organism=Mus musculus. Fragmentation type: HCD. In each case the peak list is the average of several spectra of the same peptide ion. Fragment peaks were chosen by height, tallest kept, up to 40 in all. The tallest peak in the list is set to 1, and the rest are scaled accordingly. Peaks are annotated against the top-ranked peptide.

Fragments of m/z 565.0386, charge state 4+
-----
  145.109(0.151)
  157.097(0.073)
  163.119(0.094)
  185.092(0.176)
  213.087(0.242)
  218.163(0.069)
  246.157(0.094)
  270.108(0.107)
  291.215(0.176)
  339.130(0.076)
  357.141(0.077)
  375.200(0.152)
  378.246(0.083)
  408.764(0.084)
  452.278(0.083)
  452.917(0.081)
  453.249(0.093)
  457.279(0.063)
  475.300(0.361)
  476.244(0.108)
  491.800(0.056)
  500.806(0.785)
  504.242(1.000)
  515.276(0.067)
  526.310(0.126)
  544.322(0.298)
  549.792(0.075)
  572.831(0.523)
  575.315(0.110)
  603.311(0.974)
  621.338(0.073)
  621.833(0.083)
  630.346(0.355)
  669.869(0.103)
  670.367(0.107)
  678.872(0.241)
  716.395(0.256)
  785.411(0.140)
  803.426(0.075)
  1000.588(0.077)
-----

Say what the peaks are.
291.215  y1
378.246  y2
475.300  y3
549.792  y7++
246.157  b1
375.200  b2
504.242  b3
603.311  b4
716.395  b5
803.426  b6
544.322  y4-H3PO4
408.764  y5-H3PO4++
452.278  y6-H3PO4++
500.806  y7-H3PO4++
572.831  y9-H3PO4++
630.346  y10-H3PO4++
678.872  y11-H3PO4++
785.411  b6-H2O
218.163  a1
476.244  a3
575.315  a4
157.097  internal-SP-CO
185.092  internal-SP
213.087  internal-PD
270.108  internal-PDG
357.141  internal-SPDG
145.109  whole tag

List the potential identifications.
(+144.10)-TEEVLSPDGSPSK(+144.10)S(+79.97)PSK(+144.10)
Match confidence: high